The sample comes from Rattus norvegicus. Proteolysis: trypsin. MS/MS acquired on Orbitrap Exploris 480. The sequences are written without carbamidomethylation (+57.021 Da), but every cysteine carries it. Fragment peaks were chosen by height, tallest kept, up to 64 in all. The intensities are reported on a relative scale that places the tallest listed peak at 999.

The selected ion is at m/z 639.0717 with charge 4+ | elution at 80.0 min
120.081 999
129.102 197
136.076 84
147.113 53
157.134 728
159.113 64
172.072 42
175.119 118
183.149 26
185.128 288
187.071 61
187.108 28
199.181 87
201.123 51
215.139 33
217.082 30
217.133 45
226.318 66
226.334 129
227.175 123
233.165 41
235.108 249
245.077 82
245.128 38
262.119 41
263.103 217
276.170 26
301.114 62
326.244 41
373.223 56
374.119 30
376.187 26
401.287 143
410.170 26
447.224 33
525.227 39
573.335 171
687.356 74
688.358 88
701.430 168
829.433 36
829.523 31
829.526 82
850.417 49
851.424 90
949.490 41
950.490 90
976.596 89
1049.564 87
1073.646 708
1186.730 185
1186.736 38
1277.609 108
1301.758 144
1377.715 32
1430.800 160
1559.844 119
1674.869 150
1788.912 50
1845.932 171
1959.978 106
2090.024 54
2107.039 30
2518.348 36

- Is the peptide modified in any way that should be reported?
  No, nothing to report.

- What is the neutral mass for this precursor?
  By the relation M = (m/z − 1.00728) × 4, M is 2552.258 Da.

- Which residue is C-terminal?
  Residue: arginine (R).

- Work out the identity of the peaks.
  175.119 [y1 +R], 401.287 [y3 +IL], 573.335 [y5 +GD], 701.430 [y6 +K], 829.526 [y7 +K], 976.596 [y8 +F], 1073.646 [y9 +P], 1186.730 [y10 +L], 1301.758 [y11 +D], 1430.800 [y12 +E], 1559.844 [y13 +E], 1674.869 [y14 +D], 1788.912 [y15 +N], 1845.932 [y16 +G], 1959.978 [y17 +N], 2107.039 [y18 +F], 185.128 [b2 +AL], 447.224 [b4 +FD], 829.433 [y14-NH3++], 2090.024 [y18-NH3], 157.134 [a2], 172.072 [NG internal], 199.181 [IL-CO internal], 217.082 [DE-CO internal], 217.133 [PF-CO internal], 227.175 [IL internal], 235.108 [FD-CO internal], 245.077 [DE internal], 245.128 [PF internal], 262.119 [FN internal], 263.103 [FD internal], 276.170 [FK internal], 373.223 [PFK internal], 374.119 [DEE internal], 376.187 [LFD internal], 410.170 [FDF internal], 120.081 [F immonium]

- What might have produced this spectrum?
  ALFDFNGNDEEDLPFKKGDILR [high, 99%]

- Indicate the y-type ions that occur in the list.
  y1, y3, y5, y6, y7, y8, y9, y10, y11, y12, y13, y14, y15, y16, y17 and y18.

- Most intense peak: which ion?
  m/z: 120.081 | Ion: F immonium | Description: the immonium ion of phenylalanine

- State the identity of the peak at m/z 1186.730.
  The ion at m/z 1186.730 is y10, corresponding to the last 10 residues (LPFKKGDILR), charge 1+.